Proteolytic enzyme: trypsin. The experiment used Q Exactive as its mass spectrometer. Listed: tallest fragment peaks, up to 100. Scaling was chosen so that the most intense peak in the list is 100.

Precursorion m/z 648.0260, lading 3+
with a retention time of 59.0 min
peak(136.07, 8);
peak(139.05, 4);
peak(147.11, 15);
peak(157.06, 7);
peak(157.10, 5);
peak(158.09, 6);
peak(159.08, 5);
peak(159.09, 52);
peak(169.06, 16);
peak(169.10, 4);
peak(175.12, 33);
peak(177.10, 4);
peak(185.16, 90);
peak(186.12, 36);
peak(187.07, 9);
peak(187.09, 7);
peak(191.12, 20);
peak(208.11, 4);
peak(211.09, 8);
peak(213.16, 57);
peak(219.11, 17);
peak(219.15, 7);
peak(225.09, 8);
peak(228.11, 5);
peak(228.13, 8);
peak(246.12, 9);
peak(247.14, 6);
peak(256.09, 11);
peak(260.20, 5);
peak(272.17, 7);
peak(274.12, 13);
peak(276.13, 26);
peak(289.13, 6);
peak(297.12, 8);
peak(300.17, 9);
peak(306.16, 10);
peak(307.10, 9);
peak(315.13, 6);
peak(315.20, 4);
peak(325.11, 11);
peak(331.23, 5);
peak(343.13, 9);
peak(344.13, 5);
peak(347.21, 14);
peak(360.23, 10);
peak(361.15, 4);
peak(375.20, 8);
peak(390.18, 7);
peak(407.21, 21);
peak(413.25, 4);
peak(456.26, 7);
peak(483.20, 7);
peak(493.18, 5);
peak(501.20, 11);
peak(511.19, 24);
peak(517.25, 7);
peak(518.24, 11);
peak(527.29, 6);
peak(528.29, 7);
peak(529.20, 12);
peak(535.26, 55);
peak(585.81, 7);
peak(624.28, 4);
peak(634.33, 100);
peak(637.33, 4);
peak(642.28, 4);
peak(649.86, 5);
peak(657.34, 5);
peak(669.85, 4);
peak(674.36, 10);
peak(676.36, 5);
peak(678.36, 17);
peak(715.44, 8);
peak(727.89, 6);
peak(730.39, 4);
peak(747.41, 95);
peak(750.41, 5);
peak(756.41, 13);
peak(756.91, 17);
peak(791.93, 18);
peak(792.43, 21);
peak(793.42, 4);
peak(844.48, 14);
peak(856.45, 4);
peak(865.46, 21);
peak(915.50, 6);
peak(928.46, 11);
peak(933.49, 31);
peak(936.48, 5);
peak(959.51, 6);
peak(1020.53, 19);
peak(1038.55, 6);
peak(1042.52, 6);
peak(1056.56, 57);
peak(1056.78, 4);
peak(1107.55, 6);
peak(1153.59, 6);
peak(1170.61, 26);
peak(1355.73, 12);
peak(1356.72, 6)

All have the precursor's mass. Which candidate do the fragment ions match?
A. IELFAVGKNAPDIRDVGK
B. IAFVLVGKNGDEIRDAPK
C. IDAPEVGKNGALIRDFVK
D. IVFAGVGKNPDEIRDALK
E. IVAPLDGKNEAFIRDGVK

IVFAGVGKNPDEIRDALK, candidate D. Tally of matched b and y ions: 1 for A, 3 for B, 1 for C, 18 for D and 3 for E.

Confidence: 99%
What each peak is: 147.11 = y1, 260.20 = y2, 331.23 = y3, 715.44 = y6, 844.48 = y7, 959.51 = y8, 1056.56 = y9, 1170.61 = y10, 585.81 = y10²⁺, 649.86 = y11²⁺, 1355.73 = y12, 678.36 = y12²⁺, 727.89 = y13²⁺, 756.41 = y14²⁺, 791.93 = y15²⁺, 528.29 = y15³⁺, 865.46 = y16²⁺, 213.16 = b2, 360.23 = b3, 1038.55 = y9-H2O, 1153.59 = y10-NH3, 669.85 = y12-NH3²⁺, 856.45 = y16-H2O²⁺, 413.25 = b4-H2O, 185.16 = a2, 228.13 = internal-AGV, 276.13 = internal-FAG, 300.17 = internal-GKN, 375.20 = internal-VFAG, 456.26 = internal-IRDA, 756.91 = y14²⁺ isotope, 792.43 = y15²⁺ isotope